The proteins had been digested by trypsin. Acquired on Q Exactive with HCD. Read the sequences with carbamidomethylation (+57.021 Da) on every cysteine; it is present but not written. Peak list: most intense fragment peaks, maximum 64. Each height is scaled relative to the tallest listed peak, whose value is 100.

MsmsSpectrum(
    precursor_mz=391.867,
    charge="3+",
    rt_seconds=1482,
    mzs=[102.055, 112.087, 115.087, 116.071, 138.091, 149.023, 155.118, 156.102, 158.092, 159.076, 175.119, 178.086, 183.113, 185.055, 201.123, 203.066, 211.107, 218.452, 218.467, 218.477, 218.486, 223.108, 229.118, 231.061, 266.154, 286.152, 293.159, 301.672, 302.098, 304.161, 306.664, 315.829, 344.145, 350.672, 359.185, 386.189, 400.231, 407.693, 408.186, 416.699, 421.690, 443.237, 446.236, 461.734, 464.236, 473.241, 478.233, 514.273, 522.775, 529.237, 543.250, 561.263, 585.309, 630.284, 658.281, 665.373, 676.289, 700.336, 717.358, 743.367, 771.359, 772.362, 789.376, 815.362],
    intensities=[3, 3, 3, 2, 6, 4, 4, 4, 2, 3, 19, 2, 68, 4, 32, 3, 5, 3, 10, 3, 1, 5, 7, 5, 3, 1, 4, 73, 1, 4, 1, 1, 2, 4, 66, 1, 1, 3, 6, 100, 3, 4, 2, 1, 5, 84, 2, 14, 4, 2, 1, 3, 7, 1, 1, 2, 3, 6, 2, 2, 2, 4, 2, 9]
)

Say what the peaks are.
y1 +R: 175.119
y2 +E: 304.161
y4++ +AR: 266.154
y5++ +A: 301.672
y6 +D: 717.358
y6++: 359.185
y7++ +D: 416.699
y8++ +L: 473.241
y8+++: 315.829
y9++ +V: 522.775
b2 +EV: 229.118
y1-NH3: 158.092
y2-H2O: 286.152
y3-NH3: 443.237
y4-NH3: 514.273
y5-NH3: 585.309
y5-NH3++: 293.159
y6-NH3: 700.336
y6-NH3++: 350.672
y7-NH3: 815.362
y7-H2O++: 407.693
y7-NH3++: 408.186
y8-H2O++: 464.236
b2-H2O: 211.107
a1: 102.055
a2: 201.123
parent-NH3+++: 386.189
int DD-CO: 203.066
int DD: 231.061
int DDA: 302.098
int LDD: 344.145
Imm-R-NH3: 112.087

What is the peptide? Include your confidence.
EVLDDAARER
Conf.: confident, 99%